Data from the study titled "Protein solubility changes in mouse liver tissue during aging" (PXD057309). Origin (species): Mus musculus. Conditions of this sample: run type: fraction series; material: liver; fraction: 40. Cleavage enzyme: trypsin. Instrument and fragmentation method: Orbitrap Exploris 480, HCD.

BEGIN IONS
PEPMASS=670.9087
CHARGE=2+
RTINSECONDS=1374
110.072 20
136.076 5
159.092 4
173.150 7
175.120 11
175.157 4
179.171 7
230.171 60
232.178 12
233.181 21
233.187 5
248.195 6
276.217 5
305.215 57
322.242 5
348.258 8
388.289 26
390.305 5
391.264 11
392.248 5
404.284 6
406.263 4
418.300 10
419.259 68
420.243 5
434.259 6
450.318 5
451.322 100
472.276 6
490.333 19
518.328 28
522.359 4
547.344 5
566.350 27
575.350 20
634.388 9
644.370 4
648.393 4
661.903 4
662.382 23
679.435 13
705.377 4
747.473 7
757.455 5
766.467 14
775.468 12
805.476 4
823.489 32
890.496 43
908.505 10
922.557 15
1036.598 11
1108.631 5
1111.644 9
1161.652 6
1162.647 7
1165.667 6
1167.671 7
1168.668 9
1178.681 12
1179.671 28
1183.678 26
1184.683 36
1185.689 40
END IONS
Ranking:
#1 [+304.2071]-NVGSLDK[+304.2071], confident, 99%
PTMs: a TMTpro tag on the N-terminus and a TMTpro tag on K7 | Elemental formula: C46[13C]14H103N11[15N]4O18 | Matched intensity: 51% | Bond coverage: 6 of 6 | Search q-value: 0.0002 | Organism: Mus musculus | Order not shown by the fragments: none
Explained peaks: [(451.32, "y_1"), (566.35, "y_2"), (679.44, "y_3"), (766.47, "y_4"), (823.49, "y_5"), (922.56, "y_6"), (419.26, "b_1"), (518.33, "b_2"), (575.35, "b_3"), (662.38, "b_4"), (775.47, "b_5"), (890.50, "b_6"), (805.48, "y_5-H2O"), (644.37, "b_4-H2O"), (757.46, "b_5-H2O"), (391.26, "a_1"), (490.33, "a_2"), (634.39, "a_4"), (747.47, "a_5"), (661.90, "parent-H2O++"), (305.22, "intact tag")]